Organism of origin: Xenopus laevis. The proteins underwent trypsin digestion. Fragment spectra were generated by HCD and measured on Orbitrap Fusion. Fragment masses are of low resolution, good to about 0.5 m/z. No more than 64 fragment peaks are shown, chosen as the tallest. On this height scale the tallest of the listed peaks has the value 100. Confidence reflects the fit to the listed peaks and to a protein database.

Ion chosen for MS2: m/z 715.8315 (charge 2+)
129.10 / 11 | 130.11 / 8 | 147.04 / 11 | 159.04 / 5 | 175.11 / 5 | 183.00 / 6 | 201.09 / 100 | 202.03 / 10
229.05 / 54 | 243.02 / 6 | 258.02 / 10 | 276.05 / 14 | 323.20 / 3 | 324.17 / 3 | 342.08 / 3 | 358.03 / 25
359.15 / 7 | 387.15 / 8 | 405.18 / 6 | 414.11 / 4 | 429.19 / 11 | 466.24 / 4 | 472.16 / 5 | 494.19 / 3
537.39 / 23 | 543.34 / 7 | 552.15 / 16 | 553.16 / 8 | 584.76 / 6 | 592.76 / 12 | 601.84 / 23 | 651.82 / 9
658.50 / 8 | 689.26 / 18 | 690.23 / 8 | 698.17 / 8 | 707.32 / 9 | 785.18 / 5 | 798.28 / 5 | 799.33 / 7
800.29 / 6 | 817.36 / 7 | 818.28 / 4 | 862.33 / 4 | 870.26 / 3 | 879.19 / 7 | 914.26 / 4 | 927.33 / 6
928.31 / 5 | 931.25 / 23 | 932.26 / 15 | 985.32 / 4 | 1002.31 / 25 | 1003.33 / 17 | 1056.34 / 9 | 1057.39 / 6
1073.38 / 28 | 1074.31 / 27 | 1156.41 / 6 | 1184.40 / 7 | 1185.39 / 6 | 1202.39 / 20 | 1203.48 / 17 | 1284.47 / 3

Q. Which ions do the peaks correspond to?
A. 147.04 (y1+ +K) | 276.05 (y2+ +E) | 405.18 (y3+ +E) | 552.15 (y4+ +F) | 689.26 (y5+ +H) | 817.36 (y6+ +Q) | 931.25 (y7+ +N) | 466.24 (y7++) | 1002.31 (y8+ +A) | 1073.38 (y9+ +A) | 537.39 (y9++) | 1202.39 (y10+ +E) | 601.84 (y10++) | 229.05 (b2+ +DL) | 358.03 (b3+ +E) | 429.19 (b4+ +A) | 879.19 (b8+) | 1284.47 (b11+ +FEE) | 258.02 (y2-H2O+) | 387.15 (y3-H2O+) | 799.33 (y6-H2O+) | 914.26 (y7-NH3+) | 985.32 (y8-NH3+) | 1056.34 (y9-NH3+) | 1184.40 (y10-H2O+) | 592.76 (y10-H2O++) | 862.33 (b8-NH3+) | 201.09 (a2+) | 472.16 (a5+) | 359.15 (b3+ isotope) | 690.23 (y5+ isotope) | 818.28 (y6+ isotope) | 932.26 (y7+ isotope) | 1003.33 (y8+ isotope) | 1057.39 (y9-NH3+ isotope) | 1203.48 (y10+ isotope)

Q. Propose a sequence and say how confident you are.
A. DLEAANQHFEEK (confidence 99%)